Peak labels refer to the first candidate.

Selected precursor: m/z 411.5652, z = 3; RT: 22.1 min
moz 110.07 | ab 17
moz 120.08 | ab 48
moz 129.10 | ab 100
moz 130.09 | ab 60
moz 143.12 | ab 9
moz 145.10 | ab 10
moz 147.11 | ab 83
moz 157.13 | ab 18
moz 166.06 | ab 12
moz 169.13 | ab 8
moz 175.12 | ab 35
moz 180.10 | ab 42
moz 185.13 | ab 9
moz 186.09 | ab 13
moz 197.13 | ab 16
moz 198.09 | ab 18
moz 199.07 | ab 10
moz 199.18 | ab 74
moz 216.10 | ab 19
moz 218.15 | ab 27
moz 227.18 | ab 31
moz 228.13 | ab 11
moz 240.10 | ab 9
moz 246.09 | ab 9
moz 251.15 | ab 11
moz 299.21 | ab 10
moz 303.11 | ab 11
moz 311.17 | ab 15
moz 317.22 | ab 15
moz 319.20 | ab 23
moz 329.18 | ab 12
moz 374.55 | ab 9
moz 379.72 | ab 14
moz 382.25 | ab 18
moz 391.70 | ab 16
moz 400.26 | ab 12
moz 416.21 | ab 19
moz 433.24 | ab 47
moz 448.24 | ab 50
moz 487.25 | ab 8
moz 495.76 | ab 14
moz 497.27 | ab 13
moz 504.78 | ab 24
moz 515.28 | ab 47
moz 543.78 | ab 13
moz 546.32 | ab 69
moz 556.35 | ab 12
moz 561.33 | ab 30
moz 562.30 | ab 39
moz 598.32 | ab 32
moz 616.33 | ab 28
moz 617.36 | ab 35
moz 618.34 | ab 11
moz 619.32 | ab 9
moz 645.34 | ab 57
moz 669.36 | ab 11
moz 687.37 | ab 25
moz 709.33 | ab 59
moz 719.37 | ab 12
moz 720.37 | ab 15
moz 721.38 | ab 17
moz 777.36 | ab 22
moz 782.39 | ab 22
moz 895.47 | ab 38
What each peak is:
129.10	y1-H2O
130.09	y1-NH3
147.11	y1
218.15	y2
299.21	b3
311.17	internal LNT-H2O
319.20	y3
329.18	internal LNT
416.21	y4-NH3
433.24	y4
497.27	b5-H2O
515.28	b5
546.32	y5
598.32	b6-H2O
616.33	b6
617.36	y6
669.36	b7-H2O
687.37	b7
Likeliest peptide: KGLTDTALNTAK (prob. 0.99)
Mods: none; Elemental formula: C52H93N15O19; Monoisotopic mass: 1231.6772 Da; Mass error: -2.8 ppm; Intensity explained: 40%; Bonds covered: 8 of 11; Observed mass: 1231.674 Da

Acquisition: The peptides come from proteins digested with trypsin. Precursors were fragmented using HCD; instrument: Orbitrap Exploris 480.